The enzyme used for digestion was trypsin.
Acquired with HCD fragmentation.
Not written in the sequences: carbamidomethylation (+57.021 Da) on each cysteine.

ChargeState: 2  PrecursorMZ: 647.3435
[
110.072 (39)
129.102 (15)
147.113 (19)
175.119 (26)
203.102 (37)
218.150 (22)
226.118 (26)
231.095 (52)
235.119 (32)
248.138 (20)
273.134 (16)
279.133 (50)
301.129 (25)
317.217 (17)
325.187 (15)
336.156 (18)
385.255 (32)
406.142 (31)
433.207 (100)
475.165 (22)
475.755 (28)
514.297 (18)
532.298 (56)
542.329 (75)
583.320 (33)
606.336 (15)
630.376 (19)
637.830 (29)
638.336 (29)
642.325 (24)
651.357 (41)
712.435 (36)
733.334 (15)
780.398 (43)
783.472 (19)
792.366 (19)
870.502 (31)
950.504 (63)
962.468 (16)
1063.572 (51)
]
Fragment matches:
  950.504 y8
  532.298 y9 2+
  231.095 b2
  651.357 y5
  110.072 immonium H
  203.102 a2
  385.255 y3
  638.336 parent-H2O 2+
  475.755 y8 2+
  175.119 y1
Interpretation: TELGLEHEPLR [confident, 99%]
Formula: C56H92N16O19
Calculated mass: 1292.6725 Da
Matched intensity: 32%
Precursor neutral mass: 1292.672 Da
Peptide ends: one end was not made by the enzyme